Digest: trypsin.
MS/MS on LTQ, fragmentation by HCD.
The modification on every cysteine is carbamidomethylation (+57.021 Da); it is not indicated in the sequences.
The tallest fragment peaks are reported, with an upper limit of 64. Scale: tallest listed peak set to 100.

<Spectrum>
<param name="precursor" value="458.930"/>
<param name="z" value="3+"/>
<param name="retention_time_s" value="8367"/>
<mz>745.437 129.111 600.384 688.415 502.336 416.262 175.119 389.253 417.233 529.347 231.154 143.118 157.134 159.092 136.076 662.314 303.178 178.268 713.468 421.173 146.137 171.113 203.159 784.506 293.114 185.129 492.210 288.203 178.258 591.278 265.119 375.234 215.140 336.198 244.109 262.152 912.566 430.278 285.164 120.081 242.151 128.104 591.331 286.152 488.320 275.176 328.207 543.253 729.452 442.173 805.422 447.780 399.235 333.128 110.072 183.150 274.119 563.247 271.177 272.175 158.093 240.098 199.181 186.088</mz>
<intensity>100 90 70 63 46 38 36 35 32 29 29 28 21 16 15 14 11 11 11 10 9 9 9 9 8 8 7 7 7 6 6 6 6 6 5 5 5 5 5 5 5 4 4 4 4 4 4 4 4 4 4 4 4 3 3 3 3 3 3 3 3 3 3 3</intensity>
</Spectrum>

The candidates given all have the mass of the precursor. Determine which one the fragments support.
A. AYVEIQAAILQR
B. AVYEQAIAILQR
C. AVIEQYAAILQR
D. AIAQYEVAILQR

B, AVYEQAIAILQR. How many b and y ions match? 6 for A, 11 for B, 6 for C and 6 for D.

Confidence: confident
Assignments:
ion	m/z
y5+	600.384
y3+	416.262
y1+	175.119
y4+	529.347
a2+	143.118
imm. Y	136.076
b6+	662.314
y2+	303.178
y6+	713.468
int. YEQ	421.173
b2+	171.113
y7+	784.506
int. YEQA	492.210
b5+	591.278
y8+	912.566
y2-NH3+	286.152
y3-NH3+	399.235
y1-NH3+	158.093